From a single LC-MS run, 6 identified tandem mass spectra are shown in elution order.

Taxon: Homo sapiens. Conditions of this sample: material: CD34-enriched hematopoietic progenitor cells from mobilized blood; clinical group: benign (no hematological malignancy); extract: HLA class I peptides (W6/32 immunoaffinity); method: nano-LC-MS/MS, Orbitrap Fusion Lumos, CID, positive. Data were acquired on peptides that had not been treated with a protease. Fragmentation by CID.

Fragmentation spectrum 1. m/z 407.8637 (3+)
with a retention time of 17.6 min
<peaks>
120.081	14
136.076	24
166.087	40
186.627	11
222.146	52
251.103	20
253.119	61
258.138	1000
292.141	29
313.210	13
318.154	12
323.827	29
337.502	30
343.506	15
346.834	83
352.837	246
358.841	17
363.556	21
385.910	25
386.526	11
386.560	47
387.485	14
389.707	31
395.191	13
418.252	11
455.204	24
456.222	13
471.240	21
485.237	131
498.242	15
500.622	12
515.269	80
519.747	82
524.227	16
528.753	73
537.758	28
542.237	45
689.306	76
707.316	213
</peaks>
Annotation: 120.081 -> imm F; 136.076 -> imm Y; 166.087 -> y1; 251.103 -> int(YS); 253.119 -> y2; 258.138 -> b4 2+; 292.141 -> int(PGH); 313.210 -> b2; 395.191 -> b7-NH3 2+; 455.204 -> int(PGHY); 456.222 -> int(RSDP); 485.237 -> b8 2+; 498.242 -> b4-NH3; 515.269 -> b4; 519.747 -> b9-H2O 2+; 528.753 -> b9 2+; 542.237 -> int(PGHYS); 689.306 -> y6-H2O; 707.316 -> y6
Hits: {"RRSDPGHYSF": 0.90}
Error: +0.5 ppm | Matched intensity: 73% | Backbone bonds with an ion: 4 of 9 | Protein: Proteasome subunit beta type-8 (PSMB8, P28062) | Protein's organism: Homo sapiens

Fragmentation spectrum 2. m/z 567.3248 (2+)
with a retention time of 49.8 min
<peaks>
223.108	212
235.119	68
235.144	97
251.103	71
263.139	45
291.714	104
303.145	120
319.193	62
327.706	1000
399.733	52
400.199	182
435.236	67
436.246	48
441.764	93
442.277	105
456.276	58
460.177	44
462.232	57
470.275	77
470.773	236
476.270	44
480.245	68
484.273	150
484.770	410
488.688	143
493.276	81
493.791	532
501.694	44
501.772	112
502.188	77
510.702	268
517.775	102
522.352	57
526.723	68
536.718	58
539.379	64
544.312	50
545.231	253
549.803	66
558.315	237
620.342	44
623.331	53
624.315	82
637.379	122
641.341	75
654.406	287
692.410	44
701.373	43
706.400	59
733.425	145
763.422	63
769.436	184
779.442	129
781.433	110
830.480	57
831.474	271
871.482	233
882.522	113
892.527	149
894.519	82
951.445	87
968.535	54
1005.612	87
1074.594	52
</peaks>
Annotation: 223.108 -> y2; 319.193 -> b5-NH3 2+; 327.706 -> b5 2+; 399.733 -> b7 2+; 456.276 -> b8 2+; 462.232 -> y5-H2O; 476.270 -> b9-NH3 2+; 480.245 -> y5; 522.352 -> b4-NH3; 539.379 -> b4; 558.315 -> parent-H2O 2+; 637.379 -> b5-NH3; 654.406 -> b5; 781.433 -> b7-NH3; 894.519 -> b8-NH3
Hits: {"RRILDGSLGF": 0.90}
Error: -0.2 ppm | Matched intensity: 30% | Backbone bonds with an ion: 4 of 9 | Protein: Zinc transporter ZIP11 (SLC39A11, Q8N1S5) | Protein's organism: Homo sapiens
Another precursor seems to contribute: VYGIRLEHF (2+, m/z 567.31): 263.139 -> b2; 303.145 -> y2; 701.373 -> y5; 831.474 -> b7; 871.482 -> y7; 968.535 -> b8

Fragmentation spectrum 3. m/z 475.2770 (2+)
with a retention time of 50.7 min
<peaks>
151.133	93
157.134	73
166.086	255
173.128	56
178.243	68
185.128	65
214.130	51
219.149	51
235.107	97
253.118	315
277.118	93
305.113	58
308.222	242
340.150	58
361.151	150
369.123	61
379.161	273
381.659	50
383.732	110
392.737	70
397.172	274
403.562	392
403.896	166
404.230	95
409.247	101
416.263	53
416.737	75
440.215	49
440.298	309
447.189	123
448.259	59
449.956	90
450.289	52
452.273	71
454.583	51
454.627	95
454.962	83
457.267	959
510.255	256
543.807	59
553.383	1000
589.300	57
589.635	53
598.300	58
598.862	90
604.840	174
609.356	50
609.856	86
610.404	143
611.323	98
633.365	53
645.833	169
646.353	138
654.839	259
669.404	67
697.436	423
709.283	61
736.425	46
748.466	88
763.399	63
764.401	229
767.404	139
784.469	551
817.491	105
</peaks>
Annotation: 166.086 -> y1; 214.130 -> b2; 235.107 -> y2-H2O; 253.118 -> y2; 340.150 -> y3; 379.161 -> y4-H2O; 383.732 -> b8-H2O 2+; 392.737 -> b8 2+; 397.172 -> y4; 440.298 -> b4; 510.255 -> y5; 553.383 -> b5; 610.404 -> b6; 697.436 -> b7; 736.425 -> y7; 784.469 -> b8
Hits: {"GRILIGSSF": 0.99}
Error: +0.2 ppm | Matched intensity: 43% | Backbone bonds with an ion: 6 of 8

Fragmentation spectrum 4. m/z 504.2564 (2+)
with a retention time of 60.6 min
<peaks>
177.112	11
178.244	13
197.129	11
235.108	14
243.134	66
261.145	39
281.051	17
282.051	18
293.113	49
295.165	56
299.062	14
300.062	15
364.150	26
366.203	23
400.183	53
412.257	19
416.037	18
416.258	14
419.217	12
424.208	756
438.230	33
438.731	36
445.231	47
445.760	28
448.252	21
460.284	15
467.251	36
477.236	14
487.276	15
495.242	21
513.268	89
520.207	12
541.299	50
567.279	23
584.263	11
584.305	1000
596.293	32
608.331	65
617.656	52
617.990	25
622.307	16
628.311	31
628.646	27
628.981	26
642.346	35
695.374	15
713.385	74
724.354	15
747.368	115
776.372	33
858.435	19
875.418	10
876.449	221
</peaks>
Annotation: 235.108 -> int(AY); 243.134 -> y2-H2O; 261.145 -> y2; 293.113 -> int(YE); 364.150 -> int(AYE); 400.183 -> b4; 424.208 -> y3; 477.236 -> y4-H2O; 495.242 -> y4; 513.268 -> b5; 567.279 -> b6-NH3; 584.305 -> b6; 608.331 -> y5; 747.368 -> b7
Hits: {"AEAQLAYEL": 0.99}
Error: +1.1 ppm | Matched intensity: 66% | Backbone bonds with an ion: 4 of 8 | Protein: Flotillin-2 (FLOT2, Q14254) | Protein's organism: Homo sapiens
Another precursor seems to contribute: ALVQETAYI (2+, m/z 504.27): 295.165 -> y2; 366.203 -> y3; 412.257 -> b4; 467.251 -> y4; 541.299 -> b5; 596.293 -> y5; 642.346 -> b6; 713.385 -> b7; 724.354 -> y6; 876.449 -> b8

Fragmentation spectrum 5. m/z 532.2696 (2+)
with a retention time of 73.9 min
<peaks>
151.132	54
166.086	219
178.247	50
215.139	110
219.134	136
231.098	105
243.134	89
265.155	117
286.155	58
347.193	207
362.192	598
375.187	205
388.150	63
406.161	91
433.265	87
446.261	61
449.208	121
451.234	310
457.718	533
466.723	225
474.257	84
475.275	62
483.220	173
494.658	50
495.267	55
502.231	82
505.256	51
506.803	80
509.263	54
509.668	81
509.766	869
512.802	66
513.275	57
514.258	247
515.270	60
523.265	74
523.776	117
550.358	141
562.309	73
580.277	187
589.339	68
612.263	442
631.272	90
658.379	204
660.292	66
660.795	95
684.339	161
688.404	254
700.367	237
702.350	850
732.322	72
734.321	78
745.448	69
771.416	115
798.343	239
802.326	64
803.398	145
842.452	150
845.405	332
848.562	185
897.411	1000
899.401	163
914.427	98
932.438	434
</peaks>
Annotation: 243.134 -> y2-H2O; 362.192 -> y3; 475.275 -> y4; 502.231 -> b4; 523.265 -> parent-H2O 2+; 562.309 -> y5; 684.339 -> b6-H2O; 702.350 -> b6; 803.398 -> b7; 914.427 -> b8-H2O; 932.438 -> b8
Hits: {"QEIMSITEL": 0.98}
Error: -1.9 ppm | Matched intensity: 23% | Backbone bonds with an ion: 5 of 8 | Protein: Transcription factor NF-E2 45 kDa subunit (NFE2, Q16621) | Protein's organism: Homo sapiens
Another precursor seems to contribute: AEGPQEWVF (2+, m/z 531.75): 166.086 -> y1; 265.155 -> y2; 451.234 -> y3; 483.220 -> b5; 580.277 -> y4; 612.263 -> b6; 798.343 -> b7; 897.411 -> b8

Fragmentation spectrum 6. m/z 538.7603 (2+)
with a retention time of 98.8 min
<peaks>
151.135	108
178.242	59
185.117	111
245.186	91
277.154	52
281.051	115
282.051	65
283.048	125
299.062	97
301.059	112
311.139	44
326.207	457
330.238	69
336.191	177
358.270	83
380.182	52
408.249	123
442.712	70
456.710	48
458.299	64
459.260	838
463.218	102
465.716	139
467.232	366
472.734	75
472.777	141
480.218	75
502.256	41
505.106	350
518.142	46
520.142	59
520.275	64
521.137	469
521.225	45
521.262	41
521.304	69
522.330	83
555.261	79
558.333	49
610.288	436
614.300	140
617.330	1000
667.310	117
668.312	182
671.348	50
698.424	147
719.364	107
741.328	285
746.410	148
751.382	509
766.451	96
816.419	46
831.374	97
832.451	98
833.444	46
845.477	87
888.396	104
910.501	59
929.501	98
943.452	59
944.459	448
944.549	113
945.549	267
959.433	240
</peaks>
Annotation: 336.191 -> y3; 463.218 -> b4; 467.232 -> y4; 610.288 -> b5; 614.300 -> y5; 741.328 -> b6; 888.396 -> b7; 959.433 -> b8
Hits: {"ALDYFMFAV": 0.99}
Error: +1.1 ppm | Matched intensity: 18% | Backbone bonds with an ion: 5 of 8 | Protein: Opioid growth factor receptor (OGFR, Q9NZT2) | Protein's organism: Homo sapiens
Another precursor seems to contribute: FYPFPVPPL (2+, m/z 538.80): 311.139 -> b2; 326.207 -> y3; 522.330 -> y5; 555.261 -> b4; 751.382 -> b6; 766.451 -> y7